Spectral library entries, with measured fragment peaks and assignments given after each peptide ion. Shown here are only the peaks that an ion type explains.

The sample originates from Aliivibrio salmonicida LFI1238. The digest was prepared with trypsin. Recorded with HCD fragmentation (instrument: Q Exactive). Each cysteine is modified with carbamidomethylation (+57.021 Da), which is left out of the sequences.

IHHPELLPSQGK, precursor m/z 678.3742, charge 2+
101.071	46	Q immonium
110.071	93	H immonium
129.102	42	y1-H2O
130.086	10	y1-NH3
147.113	13	y1
185.092	3	internal-PS
186.124	6	y2-H2O
199.107	4	internal-PE-CO
204.134	23	y2
215.139	25	internal-EL-CO
216.098	3	internal-SQ
223.155	6	a2
225.123	6	internal-EL-H2O
227.102	5	internal-PE
235.119	14	internal-HP
243.134	6	internal-EL
251.150	100	b2
275.125	14	internal-HH
314.183	11	y3-H2O
340.186	18	internal-PEL
370.198	53	b3-H2O
388.208	76	b3
453.271	4	internal-PELL
484.774	6	y9^2
498.267	6	y5-H2O
499.252	4	y5-NH3
516.277	76	y5
544.298	29	y10-H2O^2
553.303	30	y10^2
621.833	4	y11^2
629.365	6	y6
871.490	4	y8
968.539	53	y9
1105.594	5	y10
1106.606	6	y10 M+1
ID confidence: 0.99

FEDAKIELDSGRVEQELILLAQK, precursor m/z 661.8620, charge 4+
185.128	8	internal-LA
199.180	26	internal-LI-CO
200.103	10	internal-AQ
200.139	17	internal-AK
201.123	9	internal-LD-CO
215.139	11	internal-IE-CO
227.175	29	internal-LI
229.118	10	internal-LD
243.134	11	internal-IE
245.077	5	internal-ED
249.123	100	a2
257.161	21	y2-H2O
258.145	39	y2-NH3
275.171	24	y2
277.118	45	b2
298.212	7	internal-LLA
313.187	8	internal-LAQ
315.166	11	internal-DAK
329.182	7	y3-NH3
340.259	7	internal-LIL
346.208	56	y3
392.145	23	b3
426.271	5	internal-LLAQ
428.250	19	internal-DAKI
459.293	46	y4
463.182	11	b4
572.377	56	y5
591.277	6	b5
685.460	33	y6
686.352	8	b6-H2O
704.362	14	b6
728.086	5	y19^3
790.107	6	y21^3
792.461	19	y14^2
795.395	9	b14^2
798.545	8	y7
833.124	5	y22^3
849.973	16	y15^2
859.420	11	b15^2
906.515	12	y16^2
915.440	5	b16-NH3^2
923.944	37	b16^2
971.035	24	y17^2
980.487	10	b17^2
1027.579	19	y18^2
1240.655	5	b22-H2O^2
ID confidence: 0.99